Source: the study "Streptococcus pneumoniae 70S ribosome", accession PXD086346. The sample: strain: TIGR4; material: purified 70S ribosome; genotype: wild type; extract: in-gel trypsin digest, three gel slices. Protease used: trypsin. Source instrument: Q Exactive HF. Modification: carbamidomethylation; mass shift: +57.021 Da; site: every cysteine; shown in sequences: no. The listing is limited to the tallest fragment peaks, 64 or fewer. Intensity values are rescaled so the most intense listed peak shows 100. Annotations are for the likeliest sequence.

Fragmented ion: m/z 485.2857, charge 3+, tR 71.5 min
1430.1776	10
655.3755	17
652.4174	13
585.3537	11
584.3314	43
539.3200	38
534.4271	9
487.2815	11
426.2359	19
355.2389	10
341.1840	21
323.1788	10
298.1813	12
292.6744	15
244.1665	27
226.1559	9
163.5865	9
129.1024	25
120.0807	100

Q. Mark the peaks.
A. [(120.0807, "imm F"), (129.1024, "y1-H2O"), (226.1559, "y2-H2O"), (244.1665, "y2"), (292.6744, "y5++"), (298.1813, "b3"), (341.1840, "int PDK"), (355.2389, "y3-NH3"), (426.2359, "int PSLQ"), (487.2815, "y4"), (539.3200, "b5"), (584.3314, "y5"), (655.3755, "y6")]

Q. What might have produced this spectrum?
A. LPSLQLFAPDKPK
Posterior probability: 0.99

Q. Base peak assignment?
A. It is imm F at m/z 120.0807: the immonium ion of phenylalanine.